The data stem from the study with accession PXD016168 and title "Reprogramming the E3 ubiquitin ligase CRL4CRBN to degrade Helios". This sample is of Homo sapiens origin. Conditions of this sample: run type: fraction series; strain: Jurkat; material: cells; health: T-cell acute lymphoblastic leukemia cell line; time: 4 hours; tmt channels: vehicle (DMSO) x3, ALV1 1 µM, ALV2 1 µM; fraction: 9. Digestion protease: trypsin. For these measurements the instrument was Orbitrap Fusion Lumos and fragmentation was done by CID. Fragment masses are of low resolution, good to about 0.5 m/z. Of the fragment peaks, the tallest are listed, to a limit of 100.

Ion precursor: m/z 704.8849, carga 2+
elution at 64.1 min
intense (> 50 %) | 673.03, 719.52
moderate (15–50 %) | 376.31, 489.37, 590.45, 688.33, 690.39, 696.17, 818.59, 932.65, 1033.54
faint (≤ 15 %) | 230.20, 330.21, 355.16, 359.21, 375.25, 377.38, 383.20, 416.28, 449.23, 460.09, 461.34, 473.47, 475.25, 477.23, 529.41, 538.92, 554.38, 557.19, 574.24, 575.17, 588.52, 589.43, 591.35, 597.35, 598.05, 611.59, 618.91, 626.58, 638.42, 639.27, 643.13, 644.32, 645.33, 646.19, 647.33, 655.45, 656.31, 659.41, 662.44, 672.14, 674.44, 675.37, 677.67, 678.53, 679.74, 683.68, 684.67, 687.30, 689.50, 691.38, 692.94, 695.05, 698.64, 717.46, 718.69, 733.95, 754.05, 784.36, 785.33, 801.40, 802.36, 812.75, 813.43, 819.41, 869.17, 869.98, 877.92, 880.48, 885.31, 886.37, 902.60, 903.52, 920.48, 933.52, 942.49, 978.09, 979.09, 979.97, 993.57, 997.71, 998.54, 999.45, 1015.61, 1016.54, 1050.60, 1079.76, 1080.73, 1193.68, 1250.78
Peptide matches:
* TNNFNVETLK(+229.16) (confidence 99%)
PTMs: a TMT 6/10/11-plex tag on K10 | Formula: C59[13C]4H102N15[15N]O20 | Calculated mass: 1407.7561 Da | Error: -0.6 ppm | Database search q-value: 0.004 | Measured neutral mass: 1407.755 Da | Stretches of unproven order: T1-N2
Peak labels: 376.31 is y(1), 489.37 is y(2), 590.45 is y(3), 719.52 is y(4), 818.59 is y(5), 932.65 is y(6), 1079.76 is y(7), 1193.68 is y(8), 597.35 is y(8) 2+, 330.21 is b(3), 477.23 is b(4), 690.39 is b(6), 819.41 is b(7), 920.48 is b(8), 1033.54 is b(9), 574.24 is b(5)-NH3, 801.40 is b(7)-H2O, 802.36 is b(7)-NH3, 903.52 is b(8)-NH3, 1015.61 is b(9)-H2O, 1016.54 is b(9)-NH3, 449.23 is a(4), 696.17 is parent-H2O 2+, 377.38 is y(1) 13C, 575.17 is b(5)-NH3 13C, 691.38 is b(6) 13C, 933.52 is y(6) 13C, 1080.73 is y(7) 13C